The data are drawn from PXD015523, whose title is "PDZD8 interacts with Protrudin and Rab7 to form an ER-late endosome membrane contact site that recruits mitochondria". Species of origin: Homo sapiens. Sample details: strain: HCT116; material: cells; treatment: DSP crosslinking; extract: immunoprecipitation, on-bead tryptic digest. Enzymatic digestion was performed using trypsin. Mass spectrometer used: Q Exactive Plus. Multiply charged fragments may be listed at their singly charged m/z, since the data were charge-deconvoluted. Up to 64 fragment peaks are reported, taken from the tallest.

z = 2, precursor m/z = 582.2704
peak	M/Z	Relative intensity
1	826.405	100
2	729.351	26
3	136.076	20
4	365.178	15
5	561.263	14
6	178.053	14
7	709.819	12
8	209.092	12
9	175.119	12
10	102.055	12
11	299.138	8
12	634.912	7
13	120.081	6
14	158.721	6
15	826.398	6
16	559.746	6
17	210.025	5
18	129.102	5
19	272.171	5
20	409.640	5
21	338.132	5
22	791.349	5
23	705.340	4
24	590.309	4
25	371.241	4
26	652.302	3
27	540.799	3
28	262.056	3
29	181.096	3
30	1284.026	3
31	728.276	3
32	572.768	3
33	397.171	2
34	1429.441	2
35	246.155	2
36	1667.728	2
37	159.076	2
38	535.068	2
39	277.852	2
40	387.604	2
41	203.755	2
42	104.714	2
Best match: (pyro)-QPEPPADEAAR (firm, 99%)
Molecular formula: C49H74N14O19 | Calculated monoisotopic mass: 1162.5255 Da | Mass error: +0.7 ppm | Share of listed intensity explained: 56% | Backbone bonds with an ion: 6 of 10 | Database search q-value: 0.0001 | Protein: PDZ domain-containing protein 8 (PDZD8, Q8NEN9) | Observed mass: 1162.526 Da
Ions assigned:
175.119 y1
246.155 y2
561.263 y5
729.351 y7
365.178 y7²⁺
826.405 y8
209.092 b2
338.132 b3
181.096 a2
102.055 imm(E)